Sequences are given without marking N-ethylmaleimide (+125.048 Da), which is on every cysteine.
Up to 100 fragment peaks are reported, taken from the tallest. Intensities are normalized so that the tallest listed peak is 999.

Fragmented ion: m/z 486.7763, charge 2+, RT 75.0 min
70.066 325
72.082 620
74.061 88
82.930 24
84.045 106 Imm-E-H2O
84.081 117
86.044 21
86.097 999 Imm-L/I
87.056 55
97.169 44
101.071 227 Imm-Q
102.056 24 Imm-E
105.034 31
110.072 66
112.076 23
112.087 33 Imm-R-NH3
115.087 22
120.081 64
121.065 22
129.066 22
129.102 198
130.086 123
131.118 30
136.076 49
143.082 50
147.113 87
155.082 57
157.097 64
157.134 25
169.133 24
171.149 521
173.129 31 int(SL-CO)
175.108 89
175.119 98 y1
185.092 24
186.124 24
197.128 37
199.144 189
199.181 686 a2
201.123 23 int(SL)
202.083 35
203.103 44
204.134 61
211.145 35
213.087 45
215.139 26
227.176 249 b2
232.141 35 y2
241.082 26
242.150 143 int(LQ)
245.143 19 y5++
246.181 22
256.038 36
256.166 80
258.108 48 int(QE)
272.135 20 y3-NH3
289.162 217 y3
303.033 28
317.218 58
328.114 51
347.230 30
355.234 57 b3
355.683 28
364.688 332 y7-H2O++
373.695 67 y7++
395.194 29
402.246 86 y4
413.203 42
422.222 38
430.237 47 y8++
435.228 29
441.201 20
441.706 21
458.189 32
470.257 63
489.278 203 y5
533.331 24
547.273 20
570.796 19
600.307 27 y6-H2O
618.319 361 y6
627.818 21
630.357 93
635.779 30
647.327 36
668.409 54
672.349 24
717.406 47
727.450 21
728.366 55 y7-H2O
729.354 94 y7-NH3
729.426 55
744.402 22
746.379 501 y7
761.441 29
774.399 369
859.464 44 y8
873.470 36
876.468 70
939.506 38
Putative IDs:
#1 LLQESLGGR (0.99)
Formula: C41H73N13O14
Precursor error: -2.0 ppm
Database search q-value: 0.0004
From protein: Kinesin-like protein Klp61F (Klp61F, P46863)
Protein's organism: Drosophila melanogaster
Measured neutral mass: 971.538 Da
Order not fixed by the main ion series: none

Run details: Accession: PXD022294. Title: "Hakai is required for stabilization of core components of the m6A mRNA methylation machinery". The sample material stems from Drosophila melanogaster. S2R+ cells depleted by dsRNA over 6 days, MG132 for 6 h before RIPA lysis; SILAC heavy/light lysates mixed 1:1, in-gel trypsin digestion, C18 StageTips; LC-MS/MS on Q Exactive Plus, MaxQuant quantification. The digestion used trypsin. Precursors were fragmented using HCD; instrument: Q Exactive Plus.